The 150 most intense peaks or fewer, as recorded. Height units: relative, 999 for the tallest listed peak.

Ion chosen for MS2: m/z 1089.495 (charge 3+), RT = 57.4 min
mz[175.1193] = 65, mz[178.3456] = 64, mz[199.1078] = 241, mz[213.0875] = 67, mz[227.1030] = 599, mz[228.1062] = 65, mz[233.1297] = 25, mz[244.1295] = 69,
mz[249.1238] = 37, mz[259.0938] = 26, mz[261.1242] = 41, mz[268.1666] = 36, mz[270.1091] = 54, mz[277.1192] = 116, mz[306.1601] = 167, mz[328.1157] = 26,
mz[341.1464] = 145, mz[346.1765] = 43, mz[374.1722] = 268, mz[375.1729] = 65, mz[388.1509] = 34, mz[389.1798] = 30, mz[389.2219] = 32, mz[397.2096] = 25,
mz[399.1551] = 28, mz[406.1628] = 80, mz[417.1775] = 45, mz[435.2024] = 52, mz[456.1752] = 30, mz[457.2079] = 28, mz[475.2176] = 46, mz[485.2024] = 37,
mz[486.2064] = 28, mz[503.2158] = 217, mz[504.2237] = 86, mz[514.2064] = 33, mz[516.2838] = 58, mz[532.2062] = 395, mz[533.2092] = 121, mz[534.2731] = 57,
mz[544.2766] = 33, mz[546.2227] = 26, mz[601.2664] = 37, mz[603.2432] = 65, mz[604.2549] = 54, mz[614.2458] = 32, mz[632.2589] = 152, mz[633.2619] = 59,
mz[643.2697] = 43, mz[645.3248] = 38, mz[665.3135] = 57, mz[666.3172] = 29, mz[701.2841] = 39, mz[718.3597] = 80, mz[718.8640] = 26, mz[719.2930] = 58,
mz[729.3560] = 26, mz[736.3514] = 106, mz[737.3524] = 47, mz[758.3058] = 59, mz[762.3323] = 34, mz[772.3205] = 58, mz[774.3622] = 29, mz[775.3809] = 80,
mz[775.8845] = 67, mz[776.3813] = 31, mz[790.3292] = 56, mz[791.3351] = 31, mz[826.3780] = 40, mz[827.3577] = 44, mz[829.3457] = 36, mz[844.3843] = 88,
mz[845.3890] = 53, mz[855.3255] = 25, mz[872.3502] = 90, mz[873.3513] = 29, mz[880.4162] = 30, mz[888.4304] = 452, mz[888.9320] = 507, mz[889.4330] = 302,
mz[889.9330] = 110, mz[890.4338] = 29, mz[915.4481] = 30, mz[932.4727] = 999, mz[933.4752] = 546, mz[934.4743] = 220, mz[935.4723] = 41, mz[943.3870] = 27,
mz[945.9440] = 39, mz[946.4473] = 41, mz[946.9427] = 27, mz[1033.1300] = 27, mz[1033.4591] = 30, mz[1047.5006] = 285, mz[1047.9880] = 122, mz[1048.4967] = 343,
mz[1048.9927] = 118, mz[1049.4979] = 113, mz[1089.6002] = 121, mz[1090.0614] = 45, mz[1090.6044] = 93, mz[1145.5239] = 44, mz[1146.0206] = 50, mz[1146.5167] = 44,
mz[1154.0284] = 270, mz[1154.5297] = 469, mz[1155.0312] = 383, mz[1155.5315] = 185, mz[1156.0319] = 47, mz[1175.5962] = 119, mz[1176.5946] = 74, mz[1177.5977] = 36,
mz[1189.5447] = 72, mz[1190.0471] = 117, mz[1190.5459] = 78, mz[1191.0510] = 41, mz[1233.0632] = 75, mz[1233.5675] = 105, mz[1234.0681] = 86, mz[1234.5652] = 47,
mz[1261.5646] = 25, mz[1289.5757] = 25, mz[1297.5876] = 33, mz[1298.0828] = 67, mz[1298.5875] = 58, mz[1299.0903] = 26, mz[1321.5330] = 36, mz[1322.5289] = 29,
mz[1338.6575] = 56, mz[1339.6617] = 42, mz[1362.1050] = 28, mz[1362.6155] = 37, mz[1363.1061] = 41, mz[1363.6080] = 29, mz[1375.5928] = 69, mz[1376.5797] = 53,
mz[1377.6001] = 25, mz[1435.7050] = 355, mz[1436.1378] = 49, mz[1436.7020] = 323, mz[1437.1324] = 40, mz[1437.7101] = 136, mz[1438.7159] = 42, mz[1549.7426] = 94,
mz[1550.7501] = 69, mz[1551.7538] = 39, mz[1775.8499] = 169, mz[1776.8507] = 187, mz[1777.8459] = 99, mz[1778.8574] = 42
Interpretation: GLPEFEESAPDGFDPENPYKDPVAMVEMR, 0.99
Elemental formula: C144H212N34O49S2
Calculated mass: 3265.4584 Da
Matched intensity: 85%
Cleavages seen: 22 of 28
Labelled peaks: [(175.1193, "y1 +R"), (306.1601, "y2 +M"), (435.2024, "y3 +E"), (534.2731, "y4 +V"), (665.3135, "y5 +M"), (736.3514, "y6 +A"), (932.4727, "y8 +PV"), (1047.5006, "y9 +D"), (1175.5962, "y10 +K"), (1338.6575, "y11 +Y"), (1435.7050, "y12 +P"), (718.3597, "y12++"), (1549.7426, "y13 +N"), (775.3809, "y13++"), (1775.8499, "y15 +PE"), (888.4304, "y15++"), (945.9440, "y16++ +D"), (1047.9880, "y18++ +GF"), (1154.0284, "y20++ +PD"), (1189.5447, "y21++ +A"), (1233.0632, "y22++ +S"), (1297.5876, "y23++ +E"), (1362.1050, "y24++ +E"), (268.1666, "b3 +GLP"), (397.2096, "b4 +E"), (544.2766, "b5 +F"), (915.4481, "y8-NH3"), (1145.5239, "y20-NH3++"), (516.2838, "a5"), (199.1078, "internal PE-CO"), (213.0875, "internal PD"), (227.1030, "internal PE"), (233.1297, "internal PY-CO"), (244.1295, "internal KD"), (249.1238, "internal EF-CO"), (259.0938, "internal EE"), (261.1242, "internal PY"), (270.1091, "internal PDG"), (277.1192, "internal EF"), (341.1464, "internal PEN"), (374.1722, "internal PEF"), (388.1509, "internal EFE-H2O"), (389.2219, "internal PYK"), (406.1628, "internal EFE"), (417.1775, "internal PDGF"), (456.1752, "internal DPEN"), (503.2158, "internal PEFE"), (532.2062, "internal PDGFD"), (601.2664, "internal PENPY"), (632.2589, "internal PEFEE"), (719.2930, "internal PEFEES"), (729.3560, "internal PENPYK"), (228.1062, "internal PE isotope"), (375.1729, "internal PEF isotope"), (504.2237, "internal PEFE isotope"), (533.2092, "internal PDGFD isotope"), (633.2619, "internal PEFEE isotope"), (666.3172, "y5 isotope"), (718.8640, "y12++ isotope"), (737.3524, "y6 isotope"), (775.8845, "y13++ isotope"), (776.3813, "y13++ 2nd isotope"), (888.9320, "y15++ isotope"), (889.4330, "y15++ 2nd isotope"), (889.9330, "y15++ 3rd isotope"), (933.4752, "y8 isotope"), (934.4743, "y8 2nd isotope"), (935.4723, "y8 3rd isotope"), (946.4473, "y16++ isotope"), (946.9427, "y16++ 2nd isotope"), (1048.4967, "y9 isotope"), (1049.4979, "y9 2nd isotope"), (1146.0206, "y20-NH3++ isotope"), (1146.5167, "y20-NH3++ 2nd isotope"), (1154.5297, "y20++ isotope"), (1155.0312, "y20++ 2nd isotope"), (1155.5315, "y20++ 3rd isotope"), (1176.5946, "y10 isotope"), (1177.5977, "y10 2nd isotope"), (1190.0471, "y21++ isotope"), (1190.5459, "y21++ 2nd isotope"), (1191.0510, "y21++ 3rd isotope"), (1233.5675, "y22++ isotope"), (1234.0681, "y22++ 2nd isotope"), (1234.5652, "y22++ 3rd isotope"), (1298.0828, "y23++ isotope"), (1298.5875, "y23++ 2nd isotope"), (1299.0903, "y23++ 3rd isotope"), (1339.6617, "y11 isotope"), (1362.6155, "y24++ isotope"), (1363.1061, "y24++ 2nd isotope"), (1363.6080, "y24++ 3rd isotope"), (1436.7020, "y12 isotope"), (1437.7101, "y12 2nd isotope"), (1438.7159, "y12 3rd isotope"), (1550.7501, "y13 isotope"), (1551.7538, "y13 2nd isotope"), (1776.8507, "y15 isotope"), (1777.8459, "y15 2nd isotope"), (1778.8574, "y15 3rd isotope")]

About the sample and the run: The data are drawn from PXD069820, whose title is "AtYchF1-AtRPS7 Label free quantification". Material from Arabidopsis thaliana was analysed. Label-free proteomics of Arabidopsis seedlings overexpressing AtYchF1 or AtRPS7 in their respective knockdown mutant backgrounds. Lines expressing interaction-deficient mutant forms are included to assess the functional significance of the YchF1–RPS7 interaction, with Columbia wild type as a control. Conditions of this sample: material: whole seedlings; time: 11 days old. Protease for the digest: trypsin. Data were collected with HCD fragmentation on Orbitrap Fusion Lumos.